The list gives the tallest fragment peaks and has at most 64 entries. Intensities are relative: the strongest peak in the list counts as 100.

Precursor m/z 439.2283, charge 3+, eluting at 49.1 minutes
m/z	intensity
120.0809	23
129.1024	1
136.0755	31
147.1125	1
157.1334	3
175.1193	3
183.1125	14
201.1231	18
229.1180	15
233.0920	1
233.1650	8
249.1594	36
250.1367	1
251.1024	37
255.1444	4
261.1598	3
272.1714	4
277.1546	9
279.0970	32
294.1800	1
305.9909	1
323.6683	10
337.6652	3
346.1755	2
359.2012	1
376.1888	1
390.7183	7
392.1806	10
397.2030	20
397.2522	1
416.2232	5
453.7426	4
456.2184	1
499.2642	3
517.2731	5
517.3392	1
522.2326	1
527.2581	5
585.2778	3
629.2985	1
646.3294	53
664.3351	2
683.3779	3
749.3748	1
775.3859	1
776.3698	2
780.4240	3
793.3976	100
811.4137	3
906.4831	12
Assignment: LDYIFFTGSPR
Confidence in the match: firm, 99%
Alternatives: none found
Modified residues: none; Elemental formula: C63H90N14O17; Intensity explained: 88%; Cleavages seen: 9 of 10; Neutral mass: 1314.663 Da; Order taken from the database: L1-D2
Peak labels:
y7-18 793.40
y6-18 646.33
int DY-28 251.10
int YI-28 249.16
int DY 279.10
immonium Y 136.08
immonium F 120.08
y7-18(2+) 397.20
a2 201.12
b2 229.12
y8-18 906.48
b3 392.18
y6-18(2+) 323.67
int YI 277.15
int IF-28 233.17
y5 517.27
y4 416.22
y2-17 255.14
y8-18(2+) 453.74
y2 272.17
y7 811.41
y1 175.12
int IF 261.16
y5-18 499.26
y6 664.34
y3 359.20
y5-18(2+) 250.14

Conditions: The sample is from Homo sapiens. The proteins had been digested by trypsin. The spectra were recorded with HCD fragmentation.